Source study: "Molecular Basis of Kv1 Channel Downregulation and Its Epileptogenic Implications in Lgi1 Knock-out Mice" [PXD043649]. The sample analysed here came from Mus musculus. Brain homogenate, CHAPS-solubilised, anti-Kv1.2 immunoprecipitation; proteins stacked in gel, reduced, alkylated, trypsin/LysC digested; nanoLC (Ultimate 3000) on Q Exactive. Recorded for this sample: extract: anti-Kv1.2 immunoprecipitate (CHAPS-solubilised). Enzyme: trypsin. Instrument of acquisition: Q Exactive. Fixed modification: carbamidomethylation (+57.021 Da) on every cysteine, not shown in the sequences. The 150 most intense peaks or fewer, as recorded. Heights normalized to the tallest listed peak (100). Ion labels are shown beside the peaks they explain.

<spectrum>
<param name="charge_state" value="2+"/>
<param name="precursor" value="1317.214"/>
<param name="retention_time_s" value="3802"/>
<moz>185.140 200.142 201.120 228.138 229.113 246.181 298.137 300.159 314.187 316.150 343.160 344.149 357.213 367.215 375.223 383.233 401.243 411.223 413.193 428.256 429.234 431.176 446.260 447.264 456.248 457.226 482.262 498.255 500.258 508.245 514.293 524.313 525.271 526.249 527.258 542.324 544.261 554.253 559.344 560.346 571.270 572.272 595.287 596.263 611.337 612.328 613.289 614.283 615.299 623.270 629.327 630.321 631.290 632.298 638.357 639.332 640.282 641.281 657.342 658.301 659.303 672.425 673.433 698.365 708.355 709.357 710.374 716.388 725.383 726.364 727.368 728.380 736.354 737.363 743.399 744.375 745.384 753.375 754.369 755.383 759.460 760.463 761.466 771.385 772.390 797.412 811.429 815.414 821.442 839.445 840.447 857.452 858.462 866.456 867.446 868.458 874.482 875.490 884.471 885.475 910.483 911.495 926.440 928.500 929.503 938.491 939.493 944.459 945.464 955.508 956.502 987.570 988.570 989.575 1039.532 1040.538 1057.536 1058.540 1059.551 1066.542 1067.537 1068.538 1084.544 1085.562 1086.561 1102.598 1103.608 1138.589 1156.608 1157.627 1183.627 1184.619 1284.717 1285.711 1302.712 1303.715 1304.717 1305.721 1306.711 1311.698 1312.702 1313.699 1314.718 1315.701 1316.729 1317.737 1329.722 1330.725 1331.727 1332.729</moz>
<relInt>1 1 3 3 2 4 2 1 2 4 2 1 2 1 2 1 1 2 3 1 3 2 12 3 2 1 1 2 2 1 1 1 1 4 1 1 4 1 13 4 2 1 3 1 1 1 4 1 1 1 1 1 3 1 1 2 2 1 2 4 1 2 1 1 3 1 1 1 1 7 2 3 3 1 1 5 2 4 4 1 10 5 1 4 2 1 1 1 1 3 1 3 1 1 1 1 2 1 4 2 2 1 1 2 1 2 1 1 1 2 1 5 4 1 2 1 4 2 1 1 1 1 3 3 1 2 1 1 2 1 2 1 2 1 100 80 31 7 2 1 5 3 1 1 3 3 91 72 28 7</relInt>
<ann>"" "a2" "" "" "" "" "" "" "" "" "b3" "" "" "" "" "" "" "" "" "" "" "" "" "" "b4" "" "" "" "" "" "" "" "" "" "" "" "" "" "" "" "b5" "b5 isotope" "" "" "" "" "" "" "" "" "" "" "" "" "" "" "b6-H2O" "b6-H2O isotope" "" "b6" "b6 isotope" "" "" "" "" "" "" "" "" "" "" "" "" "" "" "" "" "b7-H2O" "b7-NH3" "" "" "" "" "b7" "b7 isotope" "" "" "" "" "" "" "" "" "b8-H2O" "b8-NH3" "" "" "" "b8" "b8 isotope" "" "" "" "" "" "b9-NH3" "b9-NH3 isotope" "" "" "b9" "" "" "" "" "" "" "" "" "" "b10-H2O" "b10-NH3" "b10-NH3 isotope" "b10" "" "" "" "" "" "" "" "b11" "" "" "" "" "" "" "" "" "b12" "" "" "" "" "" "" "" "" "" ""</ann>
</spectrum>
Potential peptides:
  NLDLDSIIAEVKAQYEEIAQRSK: 90%
Backbone bonds with an ion: 10 of 22
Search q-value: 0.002
Protein match: Keratin, type II cytoskeletal 2 epidermal (KRT2, P35908)
Location: 342-364
Taxon: Homo sapiens
Observed mass: 2632.413 Da
Order not shown by the fragments: N1-D3, A13-K23